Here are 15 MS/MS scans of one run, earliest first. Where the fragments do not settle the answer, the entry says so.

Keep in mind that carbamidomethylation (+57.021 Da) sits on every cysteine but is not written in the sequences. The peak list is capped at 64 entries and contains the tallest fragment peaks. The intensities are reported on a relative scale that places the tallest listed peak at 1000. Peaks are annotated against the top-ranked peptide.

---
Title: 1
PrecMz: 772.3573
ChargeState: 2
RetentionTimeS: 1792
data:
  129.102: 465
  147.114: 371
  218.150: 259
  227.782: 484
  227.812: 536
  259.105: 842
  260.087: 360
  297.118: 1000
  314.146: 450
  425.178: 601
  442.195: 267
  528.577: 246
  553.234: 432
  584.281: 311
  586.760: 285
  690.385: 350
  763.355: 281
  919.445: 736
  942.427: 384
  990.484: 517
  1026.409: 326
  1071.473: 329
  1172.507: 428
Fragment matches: 147.114 y(1), 218.150 y(2), 584.281 y(5), 942.427 y(8), 1071.473 y(9), 1172.507 y(10), 586.760 y(10)^2, 259.105 b(3), 129.102 y(1)-H2O, 763.355 p-H2O^2
Interpretation: SGNLTEDDKHN[+0.9840]NAK
ID confidence: 65%
Could also be: SGNLTEDDKHNN[+0.9840]AK [35%]
The peaks do not settle the modification site.

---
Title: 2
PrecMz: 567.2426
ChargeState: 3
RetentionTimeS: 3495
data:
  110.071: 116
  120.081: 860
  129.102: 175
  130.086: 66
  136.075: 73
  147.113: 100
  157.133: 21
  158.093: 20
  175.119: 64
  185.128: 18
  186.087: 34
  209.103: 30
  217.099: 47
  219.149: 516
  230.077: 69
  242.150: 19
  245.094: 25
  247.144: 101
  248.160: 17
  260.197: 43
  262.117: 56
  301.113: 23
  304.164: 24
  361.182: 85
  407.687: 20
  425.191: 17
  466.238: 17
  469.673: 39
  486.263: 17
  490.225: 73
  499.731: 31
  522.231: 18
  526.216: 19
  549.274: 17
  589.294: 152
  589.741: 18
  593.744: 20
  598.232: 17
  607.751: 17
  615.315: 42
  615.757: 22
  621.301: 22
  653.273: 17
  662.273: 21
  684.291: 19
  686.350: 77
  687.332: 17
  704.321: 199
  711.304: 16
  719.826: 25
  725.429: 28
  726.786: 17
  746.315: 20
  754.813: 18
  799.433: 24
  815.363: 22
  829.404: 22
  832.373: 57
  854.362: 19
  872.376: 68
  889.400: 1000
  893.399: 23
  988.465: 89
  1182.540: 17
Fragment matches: 147.113 y(1), 248.160 y(2), 522.231 y(4), 621.301 y(5), 615.757 y(11)^2, 684.291 y(12)^2, 262.117 b(2), 589.741 b(11)^2, 726.786 b(13)^2, 129.102 y(1)-H2O, 130.086 y(1)-NH3, 466.238 y(8)-H2O^2, 245.094 b(2)-NH3, 110.071 imm H, 120.081 imm F
Interpretation: FNAHGDANTIVCNTK with a calcium ion in place of two protons (+37.947 Da); the site is not settled
ID confidence: 75%
Could also be: none close

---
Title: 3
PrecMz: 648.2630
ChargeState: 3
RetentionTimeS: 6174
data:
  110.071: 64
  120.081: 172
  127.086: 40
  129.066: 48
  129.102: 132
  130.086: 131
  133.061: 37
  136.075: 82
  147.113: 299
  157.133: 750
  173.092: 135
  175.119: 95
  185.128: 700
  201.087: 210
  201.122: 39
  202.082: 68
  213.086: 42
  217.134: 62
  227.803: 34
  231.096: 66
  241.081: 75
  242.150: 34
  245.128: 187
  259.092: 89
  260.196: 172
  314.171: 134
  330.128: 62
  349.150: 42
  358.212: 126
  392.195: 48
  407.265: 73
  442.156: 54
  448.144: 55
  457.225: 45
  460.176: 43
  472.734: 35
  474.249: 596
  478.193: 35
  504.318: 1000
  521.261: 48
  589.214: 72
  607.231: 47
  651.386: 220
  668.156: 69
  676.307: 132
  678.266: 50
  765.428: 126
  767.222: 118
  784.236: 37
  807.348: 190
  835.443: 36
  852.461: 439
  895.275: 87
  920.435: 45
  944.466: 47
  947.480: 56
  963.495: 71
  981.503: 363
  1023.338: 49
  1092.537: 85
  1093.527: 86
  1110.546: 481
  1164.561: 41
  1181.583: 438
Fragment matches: 175.119 y(1), 474.249 y(4), 676.307 y(6), 807.348 y(7), 920.435 y(8), 668.156 b(6), 767.222 b(7), 895.275 b(8), 1023.338 b(9), 457.225 y(4)-NH3
Interpretation: AMADPEVQQIMSDPAMR plus an iron(III) ion in place of three protons (+52.911 Da), site not determined
ID confidence: 40%
Could also be: none close

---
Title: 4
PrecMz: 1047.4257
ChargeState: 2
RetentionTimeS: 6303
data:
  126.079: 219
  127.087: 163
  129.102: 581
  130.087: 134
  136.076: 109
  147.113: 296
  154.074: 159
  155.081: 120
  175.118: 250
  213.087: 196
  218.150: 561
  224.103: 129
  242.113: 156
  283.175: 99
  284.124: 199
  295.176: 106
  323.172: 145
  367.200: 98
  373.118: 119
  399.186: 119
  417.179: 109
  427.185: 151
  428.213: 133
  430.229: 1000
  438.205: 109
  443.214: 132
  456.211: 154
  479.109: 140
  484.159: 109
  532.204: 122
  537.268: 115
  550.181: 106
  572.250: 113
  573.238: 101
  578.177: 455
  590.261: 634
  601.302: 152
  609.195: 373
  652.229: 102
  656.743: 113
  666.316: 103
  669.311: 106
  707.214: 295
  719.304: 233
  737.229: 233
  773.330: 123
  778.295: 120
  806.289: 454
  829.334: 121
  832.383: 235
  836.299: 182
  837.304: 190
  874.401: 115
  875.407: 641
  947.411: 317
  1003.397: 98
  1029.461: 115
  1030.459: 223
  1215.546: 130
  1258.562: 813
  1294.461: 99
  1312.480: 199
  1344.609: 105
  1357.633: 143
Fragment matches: 147.113 y(1), 218.150 y(2), 430.229 y(4), 590.261 y(5), 719.304 y(6), 832.383 y(7), 947.411 y(8), 1258.562 y(11), 1357.633 y(12), 155.081 b(2), 242.113 b(3), 737.229 b(7), 836.299 b(8), 129.102 y(1)-H2O, 130.087 y(1)-NH3, 572.250 y(5)-H2O, 573.238 y(5)-NH3, 1029.461 y(9)-NH3, 224.103 b(3)-H2O, 323.172 b(4)-H2O, 127.087 a(2), 213.087 internal-PD, 284.124 internal-PDA, 373.118 internal-CPD, 427.185 internal-PDVD, 443.214 internal-DVDL, 669.311 internal-PDVDLE, 837.304 b(8) 13C
Interpretation: GPSVDVEVPDVDLECPDAK with an iron(III) ion in place of three protons (+52.911 Da) (unlocalised)
ID confidence: 90%
Could also be: none close

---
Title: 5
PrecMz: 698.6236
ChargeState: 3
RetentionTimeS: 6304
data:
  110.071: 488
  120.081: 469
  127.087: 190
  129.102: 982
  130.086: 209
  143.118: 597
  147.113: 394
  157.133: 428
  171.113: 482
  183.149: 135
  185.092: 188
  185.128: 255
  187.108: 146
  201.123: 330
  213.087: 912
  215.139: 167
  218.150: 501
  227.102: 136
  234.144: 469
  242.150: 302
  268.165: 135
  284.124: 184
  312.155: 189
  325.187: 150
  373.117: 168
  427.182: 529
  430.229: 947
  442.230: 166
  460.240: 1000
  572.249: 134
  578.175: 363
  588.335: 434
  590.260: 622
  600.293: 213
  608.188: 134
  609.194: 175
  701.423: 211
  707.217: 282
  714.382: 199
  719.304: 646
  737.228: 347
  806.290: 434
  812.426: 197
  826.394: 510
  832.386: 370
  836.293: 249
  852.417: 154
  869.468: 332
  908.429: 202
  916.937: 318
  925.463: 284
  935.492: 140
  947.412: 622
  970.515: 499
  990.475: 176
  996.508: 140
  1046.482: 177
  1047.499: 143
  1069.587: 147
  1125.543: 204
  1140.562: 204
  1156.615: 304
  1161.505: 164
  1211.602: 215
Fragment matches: 147.113 y(1), 218.150 y(2), 430.229 y(4), 590.260 y(5), 719.304 y(6), 832.386 y(7), 947.412 y(8), 1046.482 y(9), 1161.505 y(10), 608.188 b(6), 737.228 b(7), 836.293 b(8), 129.102 y(1)-H2O, 130.086 y(1)-NH3, 201.123 y(2)-NH3, 572.249 y(5)-H2O, 127.087 a(2), 284.124 internal-PDA, 312.155 internal-VPD, 373.117 internal-CPD, 427.182 internal-PDVD
Interpretation: GPSVDVEVPDVDLECPDAK with an iron(III) ion in place of three protons (+52.911 Da) (unlocalised)
ID confidence: 90%
Could also be: none close

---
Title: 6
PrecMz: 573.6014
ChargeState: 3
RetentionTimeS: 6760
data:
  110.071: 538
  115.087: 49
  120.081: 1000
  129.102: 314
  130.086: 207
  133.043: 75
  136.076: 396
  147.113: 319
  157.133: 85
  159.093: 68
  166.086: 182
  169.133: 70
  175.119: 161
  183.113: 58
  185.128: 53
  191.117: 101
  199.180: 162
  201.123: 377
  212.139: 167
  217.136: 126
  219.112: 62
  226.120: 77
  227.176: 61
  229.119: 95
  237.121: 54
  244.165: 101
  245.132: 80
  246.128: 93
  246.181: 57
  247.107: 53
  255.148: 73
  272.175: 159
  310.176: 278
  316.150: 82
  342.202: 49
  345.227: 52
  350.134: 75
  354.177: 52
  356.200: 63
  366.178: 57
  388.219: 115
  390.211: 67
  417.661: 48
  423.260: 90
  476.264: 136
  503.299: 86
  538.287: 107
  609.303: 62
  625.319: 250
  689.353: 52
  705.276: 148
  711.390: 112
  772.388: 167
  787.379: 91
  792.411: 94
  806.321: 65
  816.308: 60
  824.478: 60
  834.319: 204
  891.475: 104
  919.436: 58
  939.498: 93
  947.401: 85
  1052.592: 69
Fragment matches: 147.113 y(1), 310.176 y(2), 423.260 y(3), 538.287 y(4), 625.319 y(5), 772.388 y(6), 229.119 b(2), 342.202 b(3), 705.276 b(6), 834.319 b(7), 417.661 b(7)^2, 947.401 b(8), 129.102 y(1)-H2O, 130.086 y(1)-NH3, 816.308 b(7)-H2O, 201.123 a(2), 806.321 a(7), 199.180 internal-LI-CO, 227.176 internal-LI, 316.150 internal-SDI, 350.134 internal-FSD, 110.071 imm H, 120.081 imm F, 136.076 imm Y
Interpretation: DLISHDELFSDIYK, carrying an aluminium ion in place of three protons (+23.958 Da) at an undetermined site
ID confidence: 90%
Could also be: none close

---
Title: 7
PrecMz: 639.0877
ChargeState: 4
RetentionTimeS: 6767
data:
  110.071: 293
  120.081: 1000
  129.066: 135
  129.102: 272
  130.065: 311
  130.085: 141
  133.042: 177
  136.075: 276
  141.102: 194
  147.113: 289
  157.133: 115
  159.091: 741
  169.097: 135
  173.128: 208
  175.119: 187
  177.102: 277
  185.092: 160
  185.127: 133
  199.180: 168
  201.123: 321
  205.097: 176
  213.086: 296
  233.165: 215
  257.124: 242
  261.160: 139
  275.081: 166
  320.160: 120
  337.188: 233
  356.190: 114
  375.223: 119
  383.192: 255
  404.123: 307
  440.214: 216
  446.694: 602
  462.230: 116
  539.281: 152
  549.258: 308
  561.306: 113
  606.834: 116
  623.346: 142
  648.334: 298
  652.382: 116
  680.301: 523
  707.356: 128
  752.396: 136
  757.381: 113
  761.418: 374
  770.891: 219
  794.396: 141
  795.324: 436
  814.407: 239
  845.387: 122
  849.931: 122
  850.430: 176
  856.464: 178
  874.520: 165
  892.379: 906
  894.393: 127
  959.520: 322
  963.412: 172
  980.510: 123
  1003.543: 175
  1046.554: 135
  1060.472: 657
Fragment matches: 147.113 y(1), 337.188 y(2), 169.097 y(2)^2, 959.520 y(8), 1046.554 y(9), 770.891 y(15)^2, 814.407 y(16)^2, 849.931 y(17)^2, 129.066 b(2), 257.124 b(3), 356.190 b(4), 129.102 y(1)-H2O, 130.085 y(1)-NH3, 320.160 y(2)-NH3, 539.281 b(6)-NH3, 383.192 internal-SPPT, 110.071 imm H, 159.091 imm W, 850.430 y(17)^2 13C
Interpretation: AGQVVTIWASGAGATHSPPTDLVW[+3.9949]K
ID confidence: 40%
Could also be: none close

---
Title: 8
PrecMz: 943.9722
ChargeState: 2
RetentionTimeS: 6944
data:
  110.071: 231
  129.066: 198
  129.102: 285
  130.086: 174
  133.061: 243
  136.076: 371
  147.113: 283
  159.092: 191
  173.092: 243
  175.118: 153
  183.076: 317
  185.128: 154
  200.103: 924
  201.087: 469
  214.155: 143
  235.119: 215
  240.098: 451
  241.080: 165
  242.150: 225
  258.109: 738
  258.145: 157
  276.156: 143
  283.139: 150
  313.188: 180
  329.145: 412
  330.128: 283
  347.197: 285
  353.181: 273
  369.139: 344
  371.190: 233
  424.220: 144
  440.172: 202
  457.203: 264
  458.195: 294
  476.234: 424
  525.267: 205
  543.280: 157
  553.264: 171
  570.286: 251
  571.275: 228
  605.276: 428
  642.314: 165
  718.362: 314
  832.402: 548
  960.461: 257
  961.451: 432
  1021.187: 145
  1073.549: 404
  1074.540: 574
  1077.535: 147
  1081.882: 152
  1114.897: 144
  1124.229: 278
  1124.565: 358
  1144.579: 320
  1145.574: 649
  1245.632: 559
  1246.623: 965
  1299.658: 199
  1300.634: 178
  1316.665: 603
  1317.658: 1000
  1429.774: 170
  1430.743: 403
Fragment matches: 147.113 y(1), 276.156 y(2), 347.197 y(3), 476.234 y(4), 605.276 y(5), 718.362 y(6), 832.402 y(7), 961.451 y(8), 1074.540 y(9), 1145.574 y(10), 1246.623 y(11), 1317.658 y(12), 1430.743 y(13), 200.103 b(2), 329.145 b(3), 457.203 b(4), 570.286 b(5), 129.102 y(1)-H2O, 130.086 y(1)-NH3, 258.145 y(2)-H2O, 1299.658 y(12)-H2O, 1300.634 y(12)-NH3, 183.076 b(2)-NH3, 440.172 b(4)-NH3, 553.264 b(5)-NH3, 173.092 internal-AT, 185.128 internal-LA, 201.087 internal-EA, 214.155 internal-QL-CO, 240.098 internal-QE-H2O, 242.150 internal-QL, 258.109 internal-QE, 313.188 internal-QLA, 330.128 internal-EEA, 353.181 internal-EQL-H2O, 371.190 internal-EQL
Interpretation: AQEQLATALQ[+0.9840]NLEEAEK
ID confidence: 80%
Could also be: AQEQLATALQNLEEAEK via the M+1 peak [5%]

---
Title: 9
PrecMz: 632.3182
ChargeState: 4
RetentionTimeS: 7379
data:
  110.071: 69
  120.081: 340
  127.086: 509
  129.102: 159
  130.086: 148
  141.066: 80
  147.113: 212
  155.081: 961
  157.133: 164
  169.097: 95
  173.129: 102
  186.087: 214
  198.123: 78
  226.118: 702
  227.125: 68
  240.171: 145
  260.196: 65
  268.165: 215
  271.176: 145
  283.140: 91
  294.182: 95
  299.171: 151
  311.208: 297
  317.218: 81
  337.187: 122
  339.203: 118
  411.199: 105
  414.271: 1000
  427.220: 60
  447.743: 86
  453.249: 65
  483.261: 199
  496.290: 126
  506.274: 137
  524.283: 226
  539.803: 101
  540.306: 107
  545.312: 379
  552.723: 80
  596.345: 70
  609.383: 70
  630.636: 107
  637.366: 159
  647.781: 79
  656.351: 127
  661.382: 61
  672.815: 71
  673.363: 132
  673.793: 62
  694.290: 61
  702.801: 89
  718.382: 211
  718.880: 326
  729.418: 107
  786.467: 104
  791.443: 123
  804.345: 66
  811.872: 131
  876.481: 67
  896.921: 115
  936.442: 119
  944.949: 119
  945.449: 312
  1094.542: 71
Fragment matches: 147.113 y(1), 260.196 y(2), 317.218 y(3), 414.271 y(4), 545.312 y(5), 673.363 y(6), 337.187 y(6)^2, 786.467 y(7), 647.781 y(12)^2, 811.872 y(15)^2, 896.921 y(17)^2, 945.449 y(18)^2, 1094.542 y(22)^2, 155.081 b(2), 226.118 b(3), 339.203 b(4), 453.249 b(6), 524.283 b(7), 637.366 b(8), 791.443 b(10), 129.102 y(1)-H2O, 130.086 y(1)-NH3, 656.351 y(6)-NH3, 936.442 y(18)-H2O^2, 506.274 b(7)-H2O, 127.086 a(2), 198.123 a(3), 311.208 a(4), 496.290 a(7), 169.097 internal-PA, 186.087 internal-QG, 268.165 internal-LPG, 299.171 internal-IQG
Interpretation: GPAIGGALPGISIQGP[+15.9949]EGNLQMPGIK with a calcium ion in place of two protons (+37.947 Da) (unlocalised)
ID confidence: 60%
Could also be: GPAIGGALP[+15.9949]GISIQGPEGNLQMPGIK with a calcium ion in place of two protons (+37.947 Da) (unlocalised) [30%]
The peaks do not settle the modification site.

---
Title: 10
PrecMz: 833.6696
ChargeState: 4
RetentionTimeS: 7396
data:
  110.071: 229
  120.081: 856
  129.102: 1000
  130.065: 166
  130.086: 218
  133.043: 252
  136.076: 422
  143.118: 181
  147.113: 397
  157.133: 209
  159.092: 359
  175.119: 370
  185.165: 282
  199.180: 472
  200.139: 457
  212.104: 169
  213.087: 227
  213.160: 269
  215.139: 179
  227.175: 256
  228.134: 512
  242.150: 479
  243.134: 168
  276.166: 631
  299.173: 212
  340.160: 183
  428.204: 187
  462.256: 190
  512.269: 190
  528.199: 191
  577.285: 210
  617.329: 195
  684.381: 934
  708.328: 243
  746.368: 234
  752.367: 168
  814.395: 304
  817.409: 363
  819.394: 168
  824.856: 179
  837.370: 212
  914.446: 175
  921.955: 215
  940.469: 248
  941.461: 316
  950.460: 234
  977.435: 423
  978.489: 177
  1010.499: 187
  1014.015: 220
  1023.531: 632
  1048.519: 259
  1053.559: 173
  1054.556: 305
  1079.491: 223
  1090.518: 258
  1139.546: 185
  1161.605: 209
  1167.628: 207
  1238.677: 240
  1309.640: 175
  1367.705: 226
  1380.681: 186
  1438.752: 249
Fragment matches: 147.113 y(1), 462.256 y(4), 577.285 y(5), 708.328 y(6), 837.370 y(7), 950.460 y(8), 1079.491 y(9), 213.160 b(2), 814.395 b(15)^2, 914.446 b(17)^2, 978.489 b(18)^2, 1014.015 b(19)^2, 129.102 y(1)-H2O, 130.086 y(1)-NH3, 185.165 a(2), 120.081 imm F
Interpretation: IVKPNGEKPDEFESGISQALLELEMN[+0.9840]SDLK
ID confidence: 90%
Could also be: none close
PTMs: deamidation on N26; Chemical formula: C145H235N35O52S; Intensity explained: 28%; Backbone bonds with an ion: 12 of 29

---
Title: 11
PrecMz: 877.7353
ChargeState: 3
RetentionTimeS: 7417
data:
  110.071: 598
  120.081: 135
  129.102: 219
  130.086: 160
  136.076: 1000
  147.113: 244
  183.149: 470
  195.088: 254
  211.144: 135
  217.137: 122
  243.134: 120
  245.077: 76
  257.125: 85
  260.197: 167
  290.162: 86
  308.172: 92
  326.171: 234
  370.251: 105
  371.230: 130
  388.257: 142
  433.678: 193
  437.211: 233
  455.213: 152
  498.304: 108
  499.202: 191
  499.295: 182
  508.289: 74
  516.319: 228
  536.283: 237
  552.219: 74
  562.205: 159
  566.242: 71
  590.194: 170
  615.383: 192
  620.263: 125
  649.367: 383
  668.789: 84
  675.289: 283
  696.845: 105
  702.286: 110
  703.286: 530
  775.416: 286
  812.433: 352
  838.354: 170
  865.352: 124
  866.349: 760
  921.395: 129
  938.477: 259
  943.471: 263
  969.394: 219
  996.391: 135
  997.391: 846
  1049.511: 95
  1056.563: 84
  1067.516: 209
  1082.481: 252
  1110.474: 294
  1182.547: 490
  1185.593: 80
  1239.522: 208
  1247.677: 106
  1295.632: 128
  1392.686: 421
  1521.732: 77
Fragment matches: -
Interpretation: unknown

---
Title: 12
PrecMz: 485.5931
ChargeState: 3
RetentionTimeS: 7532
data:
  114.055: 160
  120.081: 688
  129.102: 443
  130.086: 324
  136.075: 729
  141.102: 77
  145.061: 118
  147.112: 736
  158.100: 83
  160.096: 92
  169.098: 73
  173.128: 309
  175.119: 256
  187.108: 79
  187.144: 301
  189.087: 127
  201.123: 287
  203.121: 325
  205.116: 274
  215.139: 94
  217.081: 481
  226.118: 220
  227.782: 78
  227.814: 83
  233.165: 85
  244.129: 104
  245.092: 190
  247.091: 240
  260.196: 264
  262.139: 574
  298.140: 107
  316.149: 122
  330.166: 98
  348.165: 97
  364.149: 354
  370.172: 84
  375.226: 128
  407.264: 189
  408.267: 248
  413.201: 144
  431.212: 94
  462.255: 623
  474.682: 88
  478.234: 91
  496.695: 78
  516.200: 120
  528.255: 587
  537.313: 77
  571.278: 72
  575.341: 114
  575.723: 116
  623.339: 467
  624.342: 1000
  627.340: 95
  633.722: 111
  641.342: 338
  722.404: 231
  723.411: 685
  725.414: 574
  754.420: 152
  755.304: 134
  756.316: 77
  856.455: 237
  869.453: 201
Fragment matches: 175.119 y(1), 528.255 y(3), 641.342 y(4), 754.420 y(5), 869.453 y(6), 627.340 y(10)^2, 145.061 b(2), 348.165 y(2)-NH3, 370.172 b(5)-H2O, 136.075 imm Y
Interpretation: GSGSVVVDLLYW[+3.9949]R
ID confidence: 90%
Could also be: none close
PTMs: oxidation to kynurenine on W12; Chemical formula: C66H103N17O20; Intensity explained: 17%; Backbone bonds with an ion: 7 of 12

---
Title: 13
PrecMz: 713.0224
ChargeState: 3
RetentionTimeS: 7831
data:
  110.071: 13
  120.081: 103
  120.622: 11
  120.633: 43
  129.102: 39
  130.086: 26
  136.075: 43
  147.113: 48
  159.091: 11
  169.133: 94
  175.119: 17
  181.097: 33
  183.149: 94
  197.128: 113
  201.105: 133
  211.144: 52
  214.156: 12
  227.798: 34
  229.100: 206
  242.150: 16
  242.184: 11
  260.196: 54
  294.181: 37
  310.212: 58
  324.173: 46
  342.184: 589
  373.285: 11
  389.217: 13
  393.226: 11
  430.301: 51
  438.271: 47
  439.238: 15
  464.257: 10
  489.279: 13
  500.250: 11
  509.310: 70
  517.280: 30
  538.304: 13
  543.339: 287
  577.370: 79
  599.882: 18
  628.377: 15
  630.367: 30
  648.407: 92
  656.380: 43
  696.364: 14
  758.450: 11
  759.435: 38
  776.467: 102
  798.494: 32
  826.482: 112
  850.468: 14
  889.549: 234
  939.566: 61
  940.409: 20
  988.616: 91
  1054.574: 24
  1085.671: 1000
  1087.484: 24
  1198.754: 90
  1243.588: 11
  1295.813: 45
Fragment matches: 175.119 y(1), 393.226 y(3), 464.257 y(4), 940.409 y(7), 1087.484 y(8), 1243.588 y(10), 242.150 b(2), 214.156 a(2), 120.081 imm F, 159.091 imm W
Interpretation: QIVWNGPVGVFEW[+31.9898]EAFAR
ID confidence: 40%
Could also be: none close

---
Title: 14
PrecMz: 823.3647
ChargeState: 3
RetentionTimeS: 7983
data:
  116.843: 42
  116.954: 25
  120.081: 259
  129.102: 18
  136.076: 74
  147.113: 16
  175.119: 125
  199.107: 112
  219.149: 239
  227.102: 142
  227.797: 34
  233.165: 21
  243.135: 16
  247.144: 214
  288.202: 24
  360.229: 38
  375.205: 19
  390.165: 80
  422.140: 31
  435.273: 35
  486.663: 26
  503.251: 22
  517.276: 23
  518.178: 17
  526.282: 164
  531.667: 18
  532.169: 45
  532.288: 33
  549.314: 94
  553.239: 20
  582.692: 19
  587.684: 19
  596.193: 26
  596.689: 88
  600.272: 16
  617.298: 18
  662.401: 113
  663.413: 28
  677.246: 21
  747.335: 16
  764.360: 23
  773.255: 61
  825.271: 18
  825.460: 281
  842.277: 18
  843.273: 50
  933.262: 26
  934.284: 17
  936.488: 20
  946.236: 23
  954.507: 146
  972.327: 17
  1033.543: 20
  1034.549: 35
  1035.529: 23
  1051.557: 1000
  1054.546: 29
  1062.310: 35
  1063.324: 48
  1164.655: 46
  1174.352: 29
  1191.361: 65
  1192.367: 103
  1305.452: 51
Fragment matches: 175.119 y(1), 288.202 y(2), 435.273 y(3), 549.314 y(4), 662.401 y(5), 825.460 y(6), 954.507 y(7), 1051.557 y(8), 526.282 y(8)^2, 1164.655 y(9), 247.144 b(2), 360.229 b(3), 773.255 b(6), 933.262 b(7), 1062.310 b(8), 1191.361 b(9), 532.288 y(4)-NH3, 936.488 y(7)-H2O, 1033.543 y(8)-H2O, 1034.549 y(8)-NH3, 517.276 y(8)-H2O^2, 1174.352 b(9)-NH3, 219.149 a(2), 199.107 internal-PE-CO, 227.102 internal-PE, 243.135 internal-EL, 375.205 internal-LNF, 390.165 internal-PEY, 503.251 internal-IPEY, 764.360 internal-PEYLNF, 120.081 imm F, 136.076 imm Y
Interpretation: VFIMDNCEELIPEYLNFIR, carrying an iron(III) ion in place of three protons (+52.911 Da) at an undetermined site
ID confidence: 90%
Could also be: none close

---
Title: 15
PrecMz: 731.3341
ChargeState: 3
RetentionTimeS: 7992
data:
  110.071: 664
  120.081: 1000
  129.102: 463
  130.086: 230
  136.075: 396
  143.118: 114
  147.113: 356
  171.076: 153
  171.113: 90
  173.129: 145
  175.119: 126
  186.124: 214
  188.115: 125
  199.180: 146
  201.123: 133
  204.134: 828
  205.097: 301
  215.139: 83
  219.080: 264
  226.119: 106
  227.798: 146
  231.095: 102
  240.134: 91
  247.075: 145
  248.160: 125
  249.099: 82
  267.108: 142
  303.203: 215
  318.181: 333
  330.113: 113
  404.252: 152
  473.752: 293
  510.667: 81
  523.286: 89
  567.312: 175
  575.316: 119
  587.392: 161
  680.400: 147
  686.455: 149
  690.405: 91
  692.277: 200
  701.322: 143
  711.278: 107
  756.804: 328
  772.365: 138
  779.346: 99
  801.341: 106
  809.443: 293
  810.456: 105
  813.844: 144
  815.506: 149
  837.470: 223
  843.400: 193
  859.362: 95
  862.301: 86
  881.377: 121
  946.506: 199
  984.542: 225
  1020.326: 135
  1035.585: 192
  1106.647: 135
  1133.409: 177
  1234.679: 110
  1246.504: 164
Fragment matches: 147.113 y(1), 204.134 y(2), 303.203 y(3), 404.252 y(4), 567.312 y(5), 680.400 y(6), 809.443 y(7), 946.506 y(8), 473.752 y(8)^2, 881.377 y(14)^2, 205.097 b(2), 318.181 b(3), 1246.504 b(10), 756.804 b(12)^2, 129.102 y(1)-H2O, 130.086 y(1)-NH3, 186.124 y(2)-H2O, 143.118 internal-GI-CO, 171.113 internal-GI, 173.129 internal-TV-CO, 201.123 internal-TV, 249.099 internal-HE-H2O, 267.108 internal-HE, 110.071 imm H, 120.081 imm F, 136.075 imm Y
Interpretation: FGIICM[+15.9949]EDLIHEIYTVGK and a calcium ion in place of two protons (+37.947 Da), position not fixed by the fragments
ID confidence: 90%
Could also be: none close

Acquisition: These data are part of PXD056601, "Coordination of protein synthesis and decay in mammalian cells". This sample is of Mus musculus origin. Digestion enzyme: trypsin. MS instrument: Orbitrap Exploris 480 | fragmentation: HCD.